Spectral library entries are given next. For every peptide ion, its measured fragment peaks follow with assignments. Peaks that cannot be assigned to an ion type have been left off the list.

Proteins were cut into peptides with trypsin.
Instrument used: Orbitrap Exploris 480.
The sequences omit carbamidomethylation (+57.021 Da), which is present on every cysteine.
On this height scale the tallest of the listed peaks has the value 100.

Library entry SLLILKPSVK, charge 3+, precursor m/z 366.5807
[129.102 52] [y1-H2O]
[130.086 18] [y1-NH3]
[147.113 30] [y1]
[173.128 100] [a2]
[183.113 5] [b2-H2O]
[201.123 33] [b2]
[246.182 5] [y2]
[284.161 6] [PSV internal]
[333.213 5] [y3]
[412.256 8] [y4-H2O]
[430.266 75] [y4]
[558.361 25] [y5]
[668.470 9] [b6]
[671.445 64] [y6]
[784.530 27] [y7]
[897.613 12] [y8]
Certainty: very strong

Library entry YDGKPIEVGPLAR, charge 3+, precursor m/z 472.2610
[127.086 5] [GP-CO internal]
[136.076 92] [Imm-Y]
[155.081 5] [GP internal]
[175.119 25] [y1]
[183.149 20] [PI-CO internal]
[186.124 13] [GK internal]
[211.144 9] [PI internal]
[229.130 6] [y2-NH3]
[246.156 6] [y2]
[251.103 9] [a2]
[279.098 6] [b2]
[340.186 12] [PIE internal]
[359.240 13] [y3]
[439.262 5] [y4-NH3]
[456.293 53] [y4]
[513.314 72] [y5]
[612.382 27] [y6]
[723.418 5] [y7-H2O]
[741.425 30] [y7]
[803.391 21] [b7]
[854.510 10] [y8]
[933.549 6] [y9-H2O]
[951.561 100] [y9]
[1251.699 6] [y12]
Certainty: very strong

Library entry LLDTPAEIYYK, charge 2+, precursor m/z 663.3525
[129.102 3] [y1-H2O]
[130.086 2] [y1-NH3]
[136.076 4] [Imm-Y]
[141.102 1] [PA-CO internal]
[147.113 5] [y1]
[169.097 2] [PA internal]
[189.087 2] [DT-CO internal]
[199.180 77] [a2]
[201.123 2] [LD-CO internal]
[217.082 11] [DT internal]
[227.175 24] [b2]
[229.118 4] [LD internal]
[243.134 1] [EI internal]
[270.145 2] [TPA internal]
[277.155 1] [IY internal]
[298.140 18] [PAE internal]
[310.176 11] [y2]
[312.155 3] [LDT-H2O internal]
[314.171 1] [AEI internal]
[327.133 1] [YY internal]
[330.166 4] [LDT internal]
[342.202 16] [b3]
[385.171 2] [DTPA internal]
[399.187 3] [TPAE internal]
[406.197 1] [EIY internal]
[411.223 15] [PAEI internal]
[443.251 4] [b4]
[473.239 29] [y3]
[574.287 13] [PAEIY internal]
[586.322 17] [y4]
[715.365 10] [y5]
[722.370 2] [b7-H2O]
[737.348 7] [PAEIYY internal]
[786.403 10] [y6]
[865.443 2] [y7-H2O]
[883.455 100] [y7]
[966.491 6] [y8-H2O]
[984.503 30] [y8]
[1081.517 20] [y9-H2O]
[1099.529 83] [y9]
[1194.596 3] [y10-H2O]
[1212.609 13] [y10]
Certainty: very strong

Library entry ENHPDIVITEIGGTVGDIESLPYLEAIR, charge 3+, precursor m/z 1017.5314
[136.076 19] [Imm-Y]
[175.119 7] [y1]
[215.139 5] [IT internal]
[231.098 3] [TE internal]
[272.124 3] [VGD internal]
[286.141 4] [GDI internal]
[359.240 4] [y3]
[381.152 4] [b3]
[488.283 4] [y4]
[601.365 10] [y5]
[706.313 4] [b6]
[729.867 8] [b14-H2O++]
[730.359 6] [b14-NH3++]
[805.386 17] [b7]
[844.461 3] [y7-NH3]
[861.482 100] [y7]
[900.459 3] [b8-H2O]
[918.468 22] [b8]
[974.566 13] [y8]
[1001.512 4] [b9-H2O]
[1019.510 7] [b9]
[1061.599 34] [y9]
[1130.557 22] [b10-H2O]
[1148.557 25] [b10]
[1190.643 47] [y10]
[1261.641 17] [b11]
[1303.727 15] [y11]
[1418.756 8] [y12]
[1475.774 28] [y13]
[1476.766 29] [y13 M+1]
[1574.842 6] [y14]
Certainty: very strong

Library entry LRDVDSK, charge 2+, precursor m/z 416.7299
[129.102 40] [y1-H2O]
[130.086 12] [y1-NH3]
[147.113 17] [y1]
[216.134 7] [y2-H2O]
[217.118 2] [y2-NH3]
[234.145 39] [y2]
[253.166 6] [b2-NH3]
[270.193 3] [b2]
[349.171 1] [y3]
[368.193 4] [b3-NH3]
[385.219 12] [b3]
[448.241 2] [y4]
[456.290 3] [a4]
[467.261 2] [b4-NH3]
[484.286 6] [b4]
[563.267 3] [y5]
[582.290 2] [b5-NH3]
[599.314 100] [b5]
[658.355 4] [a6]
[668.335 4] [b6-H2O]
[686.346 9] [b6]
[702.342 1] [y6-NH3]
Certainty: very strong